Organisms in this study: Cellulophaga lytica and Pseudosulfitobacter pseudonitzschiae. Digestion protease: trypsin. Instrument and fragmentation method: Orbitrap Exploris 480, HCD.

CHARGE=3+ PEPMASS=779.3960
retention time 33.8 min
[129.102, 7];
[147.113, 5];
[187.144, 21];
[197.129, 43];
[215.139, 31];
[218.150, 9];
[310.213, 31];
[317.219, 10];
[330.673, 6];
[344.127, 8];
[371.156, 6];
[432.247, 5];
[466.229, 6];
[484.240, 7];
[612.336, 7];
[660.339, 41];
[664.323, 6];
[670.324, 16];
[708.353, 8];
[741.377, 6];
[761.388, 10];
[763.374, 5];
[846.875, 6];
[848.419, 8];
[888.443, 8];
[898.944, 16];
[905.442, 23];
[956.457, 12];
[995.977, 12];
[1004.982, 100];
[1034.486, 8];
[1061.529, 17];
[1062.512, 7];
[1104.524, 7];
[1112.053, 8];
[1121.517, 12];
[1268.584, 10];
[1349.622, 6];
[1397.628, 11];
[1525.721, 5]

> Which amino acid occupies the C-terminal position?
It is lysine (K).

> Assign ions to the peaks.
y1-H2O+	129.10
y1+	147.11
a2+	187.14
b2-H2O+	197.13
b2+	215.14
y2+	218.15
b3-H2O+	310.21
y3+	317.22
y6++	330.67
internal-PMD	344.13
internal-PDGT	371.16
y4+	432.25
internal-PDGTL	484.24
internal-PDGTLK	612.34
y6+	660.34
y19+++	670.32
y7+	761.39
y8+	848.42
y17++	898.94
y9+	905.44
y18++	956.46
y19-H2O++	995.98
y19++	1004.98
y10+	1034.49
y20++	1061.53
y21++	1112.05
y11+	1121.52
y12+	1268.58
y13+	1397.63
y14+	1525.72

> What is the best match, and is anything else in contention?
1) ITLPDGTLKEFSEGSTPMDVAK - near certain, 99%